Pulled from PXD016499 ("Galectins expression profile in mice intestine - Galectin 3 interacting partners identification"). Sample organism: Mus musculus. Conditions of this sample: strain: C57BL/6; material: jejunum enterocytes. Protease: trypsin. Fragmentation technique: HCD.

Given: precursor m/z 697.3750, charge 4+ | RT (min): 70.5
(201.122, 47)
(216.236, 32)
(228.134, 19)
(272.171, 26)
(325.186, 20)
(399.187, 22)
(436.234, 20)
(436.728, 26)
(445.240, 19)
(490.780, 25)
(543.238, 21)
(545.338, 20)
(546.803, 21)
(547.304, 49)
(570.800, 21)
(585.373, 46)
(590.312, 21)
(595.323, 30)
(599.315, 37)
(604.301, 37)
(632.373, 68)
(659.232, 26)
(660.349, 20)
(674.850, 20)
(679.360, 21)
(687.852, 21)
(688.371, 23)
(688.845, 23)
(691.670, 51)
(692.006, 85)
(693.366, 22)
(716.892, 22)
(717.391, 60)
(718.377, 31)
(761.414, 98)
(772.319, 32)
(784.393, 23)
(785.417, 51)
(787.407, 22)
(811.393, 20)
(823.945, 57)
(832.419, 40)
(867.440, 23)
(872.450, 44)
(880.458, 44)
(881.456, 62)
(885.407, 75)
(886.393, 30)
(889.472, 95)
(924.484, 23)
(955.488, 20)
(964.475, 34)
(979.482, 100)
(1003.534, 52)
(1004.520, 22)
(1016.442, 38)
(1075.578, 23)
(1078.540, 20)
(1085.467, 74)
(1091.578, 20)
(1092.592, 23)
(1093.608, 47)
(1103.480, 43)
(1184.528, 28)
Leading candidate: WRYPSLSLHGIEGAFSGSGAKTVIPR (90%)
Mods: none
Calculated mass: 2785.4664 Da
Mass error: +1.6 ppm
Intensity explained: 25%
From protein: Cytosolic non-specific dipeptidase (Cndp2, Q9D1A2)
Residues whose order the peaks leave open: W1-P4, S5-L8, I11-A14, F15-A20, T22-I24, P25-R26
Peak assignments:
  272.171 y2
  436.728 b7-H2O^2
  570.800 b9^2
  585.373 y5
  590.312 b10-H2O^2
  595.323 y18^3
  599.315 b10^2
  692.006 b20^3
  784.393 b14^2
  785.417 b6-H2O
  823.945 y17^2
  872.450 b7-H2O
  964.475 b18-H2O^2
  1003.534 b8
  1092.592 y22^2